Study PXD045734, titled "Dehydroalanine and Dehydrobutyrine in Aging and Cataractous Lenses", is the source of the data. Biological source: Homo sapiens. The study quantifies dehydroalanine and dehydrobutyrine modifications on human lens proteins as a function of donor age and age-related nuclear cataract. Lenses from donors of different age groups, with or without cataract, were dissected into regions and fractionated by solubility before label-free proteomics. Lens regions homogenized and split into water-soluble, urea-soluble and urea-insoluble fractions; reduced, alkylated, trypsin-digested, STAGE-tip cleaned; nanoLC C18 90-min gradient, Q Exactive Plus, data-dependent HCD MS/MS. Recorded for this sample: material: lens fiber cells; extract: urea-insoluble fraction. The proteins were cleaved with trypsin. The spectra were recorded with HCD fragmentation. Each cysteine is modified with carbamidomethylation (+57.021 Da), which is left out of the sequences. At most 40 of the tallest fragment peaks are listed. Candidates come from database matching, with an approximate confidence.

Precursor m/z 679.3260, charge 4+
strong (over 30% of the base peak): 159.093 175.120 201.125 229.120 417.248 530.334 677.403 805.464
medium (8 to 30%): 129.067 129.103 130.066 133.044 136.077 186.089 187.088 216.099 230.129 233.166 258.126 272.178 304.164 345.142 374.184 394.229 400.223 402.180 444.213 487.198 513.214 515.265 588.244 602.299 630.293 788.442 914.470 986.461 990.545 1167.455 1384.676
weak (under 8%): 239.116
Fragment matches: y5 677.40 | y4 530.33 | y3 417.25 | immonium W 159.09 | a2 201.13 | y6 805.46 | y1 175.12 | b2 229.12 | y2 304.16 | y6-NH3 788.44 | int SGAW 402.18 | immonium Y 136.08 | b6 630.29 | y8 990.55 | y6-H2O²⁺ 394.23 | int SGA 216.10 | int AW 258.13 | y16²⁺ 986.46 | immonium C(cam) 133.04 | y3-NH3 400.22 | b5 444.21 | int GQ 186.09 | y11 1384.68 | int AW-CO 230.13 | int GYEH 487.20 | int ESGA 345.14 | int GA 129.07 | a6 602.30 | int HT 239.12
Rank 1: VESGAWIGYEHTSFCGQQFILER
Certainty: 99%
Mods: only the fixed ones | Chemical formula: C122H176N32O37S | Precursor error: +5.7 ppm | Intensity explained: 87% | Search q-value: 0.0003 | Precursor neutral mass: 2713.275 Da